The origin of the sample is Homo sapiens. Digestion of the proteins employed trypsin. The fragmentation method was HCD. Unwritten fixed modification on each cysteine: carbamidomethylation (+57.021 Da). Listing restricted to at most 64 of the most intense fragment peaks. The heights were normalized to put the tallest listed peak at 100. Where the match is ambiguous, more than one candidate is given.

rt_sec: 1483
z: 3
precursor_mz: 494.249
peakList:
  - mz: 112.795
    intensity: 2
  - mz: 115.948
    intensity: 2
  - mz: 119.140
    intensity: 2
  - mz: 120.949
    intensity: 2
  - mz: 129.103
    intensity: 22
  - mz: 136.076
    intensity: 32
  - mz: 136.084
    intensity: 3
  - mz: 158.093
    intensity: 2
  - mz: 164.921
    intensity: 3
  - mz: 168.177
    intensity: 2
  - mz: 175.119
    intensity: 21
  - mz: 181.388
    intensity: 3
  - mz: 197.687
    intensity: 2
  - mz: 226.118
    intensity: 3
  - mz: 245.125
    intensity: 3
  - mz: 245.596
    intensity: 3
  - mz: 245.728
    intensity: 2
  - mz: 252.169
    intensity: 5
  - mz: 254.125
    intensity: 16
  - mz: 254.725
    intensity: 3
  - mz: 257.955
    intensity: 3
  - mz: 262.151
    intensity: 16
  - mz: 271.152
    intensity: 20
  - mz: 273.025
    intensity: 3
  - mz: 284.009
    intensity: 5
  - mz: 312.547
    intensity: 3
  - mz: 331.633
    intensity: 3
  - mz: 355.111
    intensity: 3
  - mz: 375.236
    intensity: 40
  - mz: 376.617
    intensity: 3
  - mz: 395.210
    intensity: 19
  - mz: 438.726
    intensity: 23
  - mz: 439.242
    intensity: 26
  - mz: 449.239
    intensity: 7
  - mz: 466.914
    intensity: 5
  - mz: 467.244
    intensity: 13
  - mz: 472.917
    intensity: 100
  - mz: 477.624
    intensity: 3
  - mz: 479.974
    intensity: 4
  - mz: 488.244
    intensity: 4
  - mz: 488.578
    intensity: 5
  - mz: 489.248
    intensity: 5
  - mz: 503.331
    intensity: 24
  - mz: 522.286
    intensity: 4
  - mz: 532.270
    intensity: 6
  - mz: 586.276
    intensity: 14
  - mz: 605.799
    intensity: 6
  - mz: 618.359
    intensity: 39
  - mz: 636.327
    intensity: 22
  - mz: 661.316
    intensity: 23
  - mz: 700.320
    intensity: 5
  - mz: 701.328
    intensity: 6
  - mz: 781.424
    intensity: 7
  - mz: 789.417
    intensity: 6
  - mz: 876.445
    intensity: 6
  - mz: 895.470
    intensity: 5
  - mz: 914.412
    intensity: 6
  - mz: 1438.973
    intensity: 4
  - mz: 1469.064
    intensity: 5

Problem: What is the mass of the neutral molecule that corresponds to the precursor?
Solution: 1479.725 Da, found by subtracting 1.00728 from the m/z and multiplying the difference by 3.

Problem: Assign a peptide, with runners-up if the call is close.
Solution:
1. NRPAM(ox)NYDKLSR, 99%

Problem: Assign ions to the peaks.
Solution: 136.076 imm(Y) | 158.093 y(1)-NH3 | 175.119 y(1) | 245.125 y(2)-NH3 | 252.169 y(4)^2 | 254.125 b(2)-NH3 | 262.151 y(2) | 271.152 b(2) | 375.236 y(3) | 439.242 b(4) | 472.917 precursor-CH4SO^3 | 488.244 precursor-H2O^3 | 488.578 precursor-NH3^3 | 503.331 y(4) | 586.276 b(5) | 605.799 y(10)^2 | 618.359 y(5) | 636.327 b(6)-CH4SO | 700.320 b(6) | 781.424 y(6) | 895.470 y(7) | 914.412 b(8)-CH4SO

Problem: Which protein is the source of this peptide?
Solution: ETS translocation variant 4 (ETV4, P43268), residues 386 to 397; the same sequence is also encoded elsewhere (other genes: 3).

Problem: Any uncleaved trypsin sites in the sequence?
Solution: Yes; the enzyme missed 1, after K9.